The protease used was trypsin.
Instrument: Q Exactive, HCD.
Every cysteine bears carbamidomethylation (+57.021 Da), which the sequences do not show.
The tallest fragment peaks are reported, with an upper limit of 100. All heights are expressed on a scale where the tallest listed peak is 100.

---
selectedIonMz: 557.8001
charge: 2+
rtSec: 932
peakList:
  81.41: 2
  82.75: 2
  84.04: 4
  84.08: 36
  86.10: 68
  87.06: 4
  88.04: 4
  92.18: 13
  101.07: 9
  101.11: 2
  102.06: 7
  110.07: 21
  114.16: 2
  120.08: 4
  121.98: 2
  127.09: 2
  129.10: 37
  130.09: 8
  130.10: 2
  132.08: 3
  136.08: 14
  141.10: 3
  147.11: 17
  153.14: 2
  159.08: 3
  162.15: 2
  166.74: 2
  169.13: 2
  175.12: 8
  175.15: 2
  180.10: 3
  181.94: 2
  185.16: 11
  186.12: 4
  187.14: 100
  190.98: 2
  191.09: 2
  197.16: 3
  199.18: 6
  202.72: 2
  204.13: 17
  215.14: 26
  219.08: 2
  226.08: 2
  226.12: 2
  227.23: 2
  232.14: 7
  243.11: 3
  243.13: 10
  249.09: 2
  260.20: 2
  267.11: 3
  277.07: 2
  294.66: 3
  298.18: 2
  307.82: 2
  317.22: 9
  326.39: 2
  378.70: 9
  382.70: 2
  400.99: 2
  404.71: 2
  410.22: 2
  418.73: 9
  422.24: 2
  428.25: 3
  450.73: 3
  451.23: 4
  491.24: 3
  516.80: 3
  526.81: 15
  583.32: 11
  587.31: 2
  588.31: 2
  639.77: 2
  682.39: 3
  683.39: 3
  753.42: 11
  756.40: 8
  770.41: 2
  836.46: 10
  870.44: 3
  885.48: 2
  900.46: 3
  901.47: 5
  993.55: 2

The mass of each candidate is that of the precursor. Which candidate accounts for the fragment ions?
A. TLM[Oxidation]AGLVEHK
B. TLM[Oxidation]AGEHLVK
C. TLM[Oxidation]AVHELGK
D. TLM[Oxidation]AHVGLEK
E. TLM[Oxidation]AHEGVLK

Option C, TLM[Oxidation]AVHELGK.

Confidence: 99%
Peak identities: 147.11 -> y1; 204.13 -> y2; 317.22 -> y3; 583.32 -> y5; 682.39 -> y6; 753.42 -> y7; 900.46 -> y8; 450.73 -> y8++; 215.14 -> b2; 129.10 -> y1-H2O; 130.09 -> y1-NH3; 186.12 -> y2-H2O; 428.25 -> y4-H2O; 836.46 -> y8-CH4SO; 418.73 -> y8-CH4SO++; 298.18 -> b3-CH4SO; 187.14 -> a2; 191.09 -> int(M[Oxidation]A-CO); 219.08 -> int(M[Oxidation]A); 243.13 -> int(EL); 267.11 -> int(HE); 84.04 -> imm E-H2O; 84.08 -> imm K-NH3; 86.10 -> imm L/I; 101.11 -> imm K; 102.06 -> imm E; 110.07 -> imm H